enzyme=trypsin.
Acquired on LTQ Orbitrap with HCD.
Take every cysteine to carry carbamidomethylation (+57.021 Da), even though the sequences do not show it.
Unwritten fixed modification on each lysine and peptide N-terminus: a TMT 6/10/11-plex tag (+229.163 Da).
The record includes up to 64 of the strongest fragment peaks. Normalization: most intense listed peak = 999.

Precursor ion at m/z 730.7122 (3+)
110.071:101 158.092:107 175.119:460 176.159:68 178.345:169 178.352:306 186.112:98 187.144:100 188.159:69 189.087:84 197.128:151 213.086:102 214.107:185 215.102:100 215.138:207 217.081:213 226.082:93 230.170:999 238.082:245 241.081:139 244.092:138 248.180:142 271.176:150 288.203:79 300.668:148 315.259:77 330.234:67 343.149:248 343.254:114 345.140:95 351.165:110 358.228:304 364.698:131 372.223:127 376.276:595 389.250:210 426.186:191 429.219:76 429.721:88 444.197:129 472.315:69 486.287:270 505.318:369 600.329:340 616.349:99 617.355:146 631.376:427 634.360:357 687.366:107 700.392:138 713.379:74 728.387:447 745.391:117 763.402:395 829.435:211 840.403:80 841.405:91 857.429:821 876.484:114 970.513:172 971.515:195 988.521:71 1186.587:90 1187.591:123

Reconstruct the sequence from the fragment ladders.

The uncharged mass of the precursor at m/z 730.7122 (3+) is 2189.115 Da.

Here is the y series, read from the C-terminus and starting from water plus a proton (19.018):
y1 376.276: +357.258 = K(+229.16)
y2 505.318: +129.042 = E
y3 634.360: +129.042 = E
y4 763.402: +129.042 = E
y5 876.484: +113.082 = L/I
End of the y ladder to MH+: 1313.64 = a gap of unknown composition

Series: b; read from: N-terminus; start: a proton (1.007):
b1 358.228: +357.221 = Q with the terminal +229.16
b2 486.287: +128.059 = Q
b3 600.329: +114.042 = N
b4 728.387: +128.058 = Q
b5 857.429: +129.042 = E
b6 970.513: +113.084 = L/I
b8 1186.587: +216.074 = maybe D + T, or E + S; order not shown

Joining the ladders at b 1186.587 and y 876.484: 128.06 = Q

Partial sequence: QQNQEL<216.074>QLEEEK. L is written for L/I.

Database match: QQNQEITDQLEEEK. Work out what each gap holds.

Gap 216.074 -> TD (216.075)
Total: 2189.122 Da calculated, 2189.115 Da from the precursor.

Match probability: 0.99
Peak identities: 376.276 y1, 505.318 y2, 634.360 y3, 763.402 y4, 876.484 y5, 358.228 b1, 486.287 b2, 600.329 b3, 728.387 b4, 857.429 b5, 970.513 b6, 1186.587 b8, 616.349 y3-H2O, 745.391 y4-H2O, 840.403 b5-NH3, 330.234 a1, 700.392 a4, 829.435 a5, 345.140 internal TDQ, 230.170 intact tag, 971.515 b6 isotope, 1187.591 b8 isotope